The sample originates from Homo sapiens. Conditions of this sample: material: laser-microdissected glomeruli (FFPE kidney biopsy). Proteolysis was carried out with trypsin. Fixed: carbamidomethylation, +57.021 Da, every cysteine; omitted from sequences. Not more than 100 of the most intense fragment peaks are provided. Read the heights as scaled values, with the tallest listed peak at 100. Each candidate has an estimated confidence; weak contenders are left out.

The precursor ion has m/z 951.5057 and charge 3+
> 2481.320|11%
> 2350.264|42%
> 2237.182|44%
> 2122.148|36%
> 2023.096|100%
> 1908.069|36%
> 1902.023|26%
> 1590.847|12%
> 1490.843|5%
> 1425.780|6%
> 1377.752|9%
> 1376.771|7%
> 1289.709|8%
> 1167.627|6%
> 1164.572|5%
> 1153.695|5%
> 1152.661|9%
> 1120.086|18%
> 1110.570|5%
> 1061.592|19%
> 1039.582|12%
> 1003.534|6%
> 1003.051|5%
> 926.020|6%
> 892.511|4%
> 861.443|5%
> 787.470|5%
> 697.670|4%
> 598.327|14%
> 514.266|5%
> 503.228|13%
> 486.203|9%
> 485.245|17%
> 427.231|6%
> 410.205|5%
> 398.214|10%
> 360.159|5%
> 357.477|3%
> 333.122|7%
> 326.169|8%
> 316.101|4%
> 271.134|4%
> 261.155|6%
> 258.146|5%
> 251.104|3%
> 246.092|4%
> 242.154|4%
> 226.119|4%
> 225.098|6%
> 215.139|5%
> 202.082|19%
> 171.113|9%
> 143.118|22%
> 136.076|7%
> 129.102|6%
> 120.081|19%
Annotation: y2 +NK = 261.16 | y3 +H = 398.21 | y4 +S = 485.25 | y5 +L = 598.33 | y9 = 1039.58 | y10 +I = 1152.66 | y11 +H = 1289.71 | y12 +S = 1376.77 | y16(2+) = 926.02 | y17 +G = 1908.07 | y18 +N(+0.98) = 2023.10 | y19 +V = 2122.15 | y19(2+) = 1061.59 | y20 +D = 2237.18 | y21 +L = 2350.26 | y22 +M = 2481.32 | b2 +GI = 171.11 | b3 +S = 258.15 | b5 +NM = 503.23 | y1-H2O = 129.10 | y18-H2O(2+) = 1003.05 | y18-NH3(2+) = 1003.53 | y20-NH3(2+) = 1110.57 | b5-NH3 = 486.20 | a2 = 143.12 | int. SN = 202.08 | int. TL = 215.14 | int. SH = 225.10 | int. NM = 246.09 | int. SNM = 333.12 | int. MLD = 360.16 | immonium F = 120.08
Match: GISNMLDVN(+0.98)GLFTLSHITQLVLSHNK
Assignment confidence: fairly high
Close rivals: none
PTMs: deamidation on N9
Formula: C126H206N34O39S
Theoretical neutral mass: 2851.4902 Da
Mass error: +1.8 ppm
Intensity explained: 76%
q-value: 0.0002
Taxon: Homo sapiens
Observed mass: 2851.495 Da
Order taken from the database: G1-I2, L11-L14, T18-V21, N25-K26